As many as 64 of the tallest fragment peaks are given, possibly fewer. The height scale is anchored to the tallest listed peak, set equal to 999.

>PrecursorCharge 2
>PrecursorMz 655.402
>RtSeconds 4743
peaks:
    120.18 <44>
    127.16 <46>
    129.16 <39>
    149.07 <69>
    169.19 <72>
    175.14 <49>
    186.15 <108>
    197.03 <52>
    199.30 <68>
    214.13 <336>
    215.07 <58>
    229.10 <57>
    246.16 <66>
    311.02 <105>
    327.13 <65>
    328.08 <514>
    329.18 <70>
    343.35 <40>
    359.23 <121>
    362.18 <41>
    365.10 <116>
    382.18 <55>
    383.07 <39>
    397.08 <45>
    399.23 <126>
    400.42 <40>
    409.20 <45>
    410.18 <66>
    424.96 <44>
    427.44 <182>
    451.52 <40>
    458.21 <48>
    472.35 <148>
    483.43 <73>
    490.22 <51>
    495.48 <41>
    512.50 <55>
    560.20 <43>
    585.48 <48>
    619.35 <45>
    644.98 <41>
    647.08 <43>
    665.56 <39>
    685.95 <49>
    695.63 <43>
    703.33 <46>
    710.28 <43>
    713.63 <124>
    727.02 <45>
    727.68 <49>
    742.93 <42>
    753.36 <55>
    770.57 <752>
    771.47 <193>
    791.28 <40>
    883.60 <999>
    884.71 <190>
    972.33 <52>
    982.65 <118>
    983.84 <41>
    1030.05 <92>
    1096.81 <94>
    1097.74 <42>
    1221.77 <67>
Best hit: VNNVLGQILLAR
Confidence in the match: 0.99
PTMs: none
Molecular formula: C58H104N18O16
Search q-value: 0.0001
Protein: Tryptophan synthase beta chain (trpB, B7L1H4)
Position in protein: 107-118
Taxon: Methylorubrum extorquens
Neutral mass: 1308.789 Da
Fragment ions: 175.14 -> y1, 186.15 -> a2, 197.03 -> b2-NH3, 214.13 -> b2, 229.10 -> y2-NH3, 246.16 -> y2, 311.02 -> b3-NH3, 328.08 -> b3, 359.23 -> y3, 399.23 -> a4, 409.20 -> b4-H2O, 410.18 -> b4-NH3, 427.44 -> b4, 472.35 -> y4, 585.48 -> y5, 713.63 -> y6, 770.57 -> y7, 771.47 -> y7+i, 883.60 -> y8, 884.71 -> y8+i, 982.65 -> y9, 983.84 -> y9+i, 1096.81 -> y10, 1097.74 -> y10+i

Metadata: The analysed material came from Methylorubrum extorquens PA1. Sample details: strain: PA1; material: bacterial cells. Digestion protease: trypsin. The mass spectrometer used was Orbitrap Fusion, with HCD as the fragmentation method. Expect fragment mass errors of up to 0.5 m/z.